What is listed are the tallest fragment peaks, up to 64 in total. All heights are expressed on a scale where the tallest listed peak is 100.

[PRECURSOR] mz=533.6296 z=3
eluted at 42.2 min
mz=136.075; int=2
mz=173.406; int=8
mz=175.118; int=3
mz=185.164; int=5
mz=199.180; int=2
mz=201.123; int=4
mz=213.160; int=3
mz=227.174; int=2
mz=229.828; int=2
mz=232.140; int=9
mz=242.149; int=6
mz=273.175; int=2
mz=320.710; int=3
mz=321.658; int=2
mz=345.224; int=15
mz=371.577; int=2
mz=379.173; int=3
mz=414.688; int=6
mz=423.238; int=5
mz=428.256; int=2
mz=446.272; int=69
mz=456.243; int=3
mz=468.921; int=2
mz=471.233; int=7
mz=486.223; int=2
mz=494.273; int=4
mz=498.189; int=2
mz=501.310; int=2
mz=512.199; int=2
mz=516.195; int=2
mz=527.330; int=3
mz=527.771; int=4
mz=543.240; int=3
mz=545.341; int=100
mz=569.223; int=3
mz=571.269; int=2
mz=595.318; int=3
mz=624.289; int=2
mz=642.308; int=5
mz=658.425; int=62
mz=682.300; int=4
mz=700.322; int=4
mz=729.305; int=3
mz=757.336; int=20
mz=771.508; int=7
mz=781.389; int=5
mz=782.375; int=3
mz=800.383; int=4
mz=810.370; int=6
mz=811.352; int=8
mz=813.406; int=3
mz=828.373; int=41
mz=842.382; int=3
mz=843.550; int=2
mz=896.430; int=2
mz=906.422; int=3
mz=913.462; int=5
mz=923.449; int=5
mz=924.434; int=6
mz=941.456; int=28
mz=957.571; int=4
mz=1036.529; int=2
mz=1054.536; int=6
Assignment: LQEDGVDALLVTLGR
Certainty: 99%
Formula: C69H119N19O24; Calculated mass: 1597.8675 Da; Precursor error: -0.4 ppm; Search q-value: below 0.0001; Protein's organism: Ferrimicrobium acidiphilum; Precursor neutral mass: 1597.867 Da; Stretches of unproven order: L1-Q2, E3-D4
Interpreted peaks:
mz=136.075; int=2; assignment=?
mz=173.406; int=8; assignment=?
mz=175.118; int=3; assignment=y1
mz=185.164; int=5; assignment=internal LV-CO
mz=199.180; int=2; assignment=internal LL-CO
mz=201.123; int=4; assignment=internal VT
mz=213.160; int=3; assignment=internal LV
mz=227.174; int=2; assignment=internal LL
mz=229.828; int=2; assignment=?
mz=232.140; int=9; assignment=y2
mz=242.149; int=6; assignment=b2
mz=273.175; int=2; assignment=y5²⁺
mz=320.710; int=3; assignment=y6-H2O²⁺
mz=321.658; int=2; assignment=?
mz=345.224; int=15; assignment=y3
mz=371.577; int=2; assignment=?
mz=379.173; int=3; assignment=?
mz=414.688; int=6; assignment=?
mz=423.238; int=5; assignment=?
mz=428.256; int=2; assignment=?
mz=446.272; int=69; assignment=y4
mz=456.243; int=3; assignment=?
mz=468.921; int=2; assignment=?
mz=471.233; int=7; assignment=?
mz=486.223; int=2; assignment=b4
mz=494.273; int=4; assignment=?
mz=498.189; int=2; assignment=?
mz=501.310; int=2; assignment=?
mz=512.199; int=2; assignment=?
mz=516.195; int=2; assignment=?
mz=527.330; int=3; assignment=y5-H2O
mz=527.771; int=4; assignment=?
mz=543.240; int=3; assignment=b5
mz=545.341; int=100; assignment=y5
mz=569.223; int=3; assignment=?
mz=571.269; int=2; assignment=?
mz=595.318; int=3; assignment=?
mz=624.289; int=2; assignment=?
mz=642.308; int=5; assignment=b6
mz=658.425; int=62; assignment=y6
mz=682.300; int=4; assignment=?
mz=700.322; int=4; assignment=?
mz=729.305; int=3; assignment=?
mz=757.336; int=20; assignment=b7
mz=771.508; int=7; assignment=y7
mz=781.389; int=5; assignment=?
mz=782.375; int=3; assignment=?
mz=800.383; int=4; assignment=a8
mz=810.370; int=6; assignment=?
mz=811.352; int=8; assignment=b8-NH3
mz=813.406; int=3; assignment=?
mz=828.373; int=41; assignment=b8
mz=842.382; int=3; assignment=?
mz=843.550; int=2; assignment=?
mz=896.430; int=2; assignment=?
mz=906.422; int=3; assignment=?
mz=913.462; int=5; assignment=a9
mz=923.449; int=5; assignment=b9-H2O
mz=924.434; int=6; assignment=b9-NH3
mz=941.456; int=28; assignment=b9
mz=957.571; int=4; assignment=y9
mz=1036.529; int=2; assignment=b10-H2O
mz=1054.536; int=6; assignment=b10

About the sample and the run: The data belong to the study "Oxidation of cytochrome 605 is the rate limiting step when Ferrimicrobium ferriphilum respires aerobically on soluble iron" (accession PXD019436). The sample under study is from Ferrimicrobium acidiphilum DSM 19497. Sample details: strain: DSM 19497; material: cells. The proteins underwent trypsin digestion. MS/MS on Orbitrap Fusion, fragmentation by HCD.